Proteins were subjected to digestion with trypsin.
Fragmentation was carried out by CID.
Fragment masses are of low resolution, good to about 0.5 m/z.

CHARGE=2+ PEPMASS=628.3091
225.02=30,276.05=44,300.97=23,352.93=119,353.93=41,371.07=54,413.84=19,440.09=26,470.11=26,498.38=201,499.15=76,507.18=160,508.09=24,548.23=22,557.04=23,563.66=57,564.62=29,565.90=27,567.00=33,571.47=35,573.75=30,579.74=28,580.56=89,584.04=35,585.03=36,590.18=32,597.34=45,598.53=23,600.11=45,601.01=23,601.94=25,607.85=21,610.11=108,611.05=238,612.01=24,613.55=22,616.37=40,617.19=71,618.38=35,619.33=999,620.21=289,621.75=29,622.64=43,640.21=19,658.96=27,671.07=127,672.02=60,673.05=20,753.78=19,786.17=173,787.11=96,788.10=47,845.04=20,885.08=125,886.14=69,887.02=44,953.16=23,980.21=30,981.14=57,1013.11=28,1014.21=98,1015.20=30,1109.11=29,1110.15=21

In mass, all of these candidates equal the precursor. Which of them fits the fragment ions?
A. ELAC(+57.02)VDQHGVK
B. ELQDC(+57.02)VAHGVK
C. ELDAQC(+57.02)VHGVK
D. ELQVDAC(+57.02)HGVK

The answer is D. Matching b and y ions: 7 for A, 9 for B, 8 for C and 14 for D.

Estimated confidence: 0.99
Ions assigned: 225.02: b2-H2O, 352.93: b3-H2O, 371.07: b3, 440.09: y4, 470.11: b4, 498.38: y9-H2O²⁺, 507.18: y9²⁺, 563.66: y10²⁺, 585.03: b5, 600.11: y5, 601.01: y5 M+1, 619.33: prec-H2O²⁺, 671.07: y6, 672.02: y6 M+1, 786.17: y7, 787.11: y7 M+1, 885.08: y8, 886.14: y8 M+1, 953.16: b8